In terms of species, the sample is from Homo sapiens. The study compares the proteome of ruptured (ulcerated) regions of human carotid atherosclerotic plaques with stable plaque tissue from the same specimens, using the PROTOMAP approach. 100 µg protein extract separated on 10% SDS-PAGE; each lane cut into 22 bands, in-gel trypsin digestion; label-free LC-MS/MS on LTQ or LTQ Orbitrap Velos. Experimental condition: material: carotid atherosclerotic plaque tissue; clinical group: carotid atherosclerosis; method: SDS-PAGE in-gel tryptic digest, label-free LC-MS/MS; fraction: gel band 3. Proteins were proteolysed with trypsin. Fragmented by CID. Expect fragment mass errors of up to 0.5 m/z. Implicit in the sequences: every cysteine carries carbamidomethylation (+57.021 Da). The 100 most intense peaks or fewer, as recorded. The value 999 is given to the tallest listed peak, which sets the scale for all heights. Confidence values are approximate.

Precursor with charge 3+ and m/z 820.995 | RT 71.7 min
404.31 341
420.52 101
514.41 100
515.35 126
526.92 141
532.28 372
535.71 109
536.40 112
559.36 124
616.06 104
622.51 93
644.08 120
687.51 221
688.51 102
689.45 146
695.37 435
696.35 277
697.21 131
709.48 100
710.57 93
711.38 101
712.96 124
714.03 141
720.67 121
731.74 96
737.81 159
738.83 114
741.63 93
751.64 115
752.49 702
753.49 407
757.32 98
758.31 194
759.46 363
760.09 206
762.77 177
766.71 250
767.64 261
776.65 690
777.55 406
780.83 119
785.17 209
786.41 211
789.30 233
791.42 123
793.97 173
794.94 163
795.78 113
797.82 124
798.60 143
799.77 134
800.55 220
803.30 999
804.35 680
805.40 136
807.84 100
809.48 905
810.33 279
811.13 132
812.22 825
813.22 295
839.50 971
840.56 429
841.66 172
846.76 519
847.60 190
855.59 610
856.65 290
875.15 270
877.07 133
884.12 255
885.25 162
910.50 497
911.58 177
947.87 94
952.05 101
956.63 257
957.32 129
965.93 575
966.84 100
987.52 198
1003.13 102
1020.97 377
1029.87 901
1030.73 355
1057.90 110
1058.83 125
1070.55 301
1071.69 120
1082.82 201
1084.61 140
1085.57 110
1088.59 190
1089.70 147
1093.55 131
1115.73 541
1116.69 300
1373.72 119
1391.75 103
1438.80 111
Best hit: CHPGTGVDYTCE[Methyl]CASGYQGDGR (85%)
Formula: C98H145N31O38S3
Calculated mass: 2459.9529 Da
Explained intensity: 42%
Backbone bonds with an ion: 12 of 21
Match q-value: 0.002
Organism: Homo sapiens
Precursor neutral mass: 2459.963 Da
Marked peaks: y4 404.31, y5 532.28, y6 695.37, y7 752.49, y8 839.50, y9 910.50, y10 1070.55, y12 1373.72, y13++ 737.81, y15++ 877.07, y20++ 1082.82, b7 709.48, b9 987.52, b10 1088.59, b13++ 776.65, b14++ 812.22, b15++ 855.59, b16++ 884.12, b18++ 1029.87, b20++ 1115.73, y5-NH3 515.35, b17-H2O++ 956.63, y12++ or b12-H2O++ 687.51, y7 isotope 753.49, y8 isotope 840.56, y9 isotope 911.58, y10 isotope 1071.69, b10 isotope 1089.70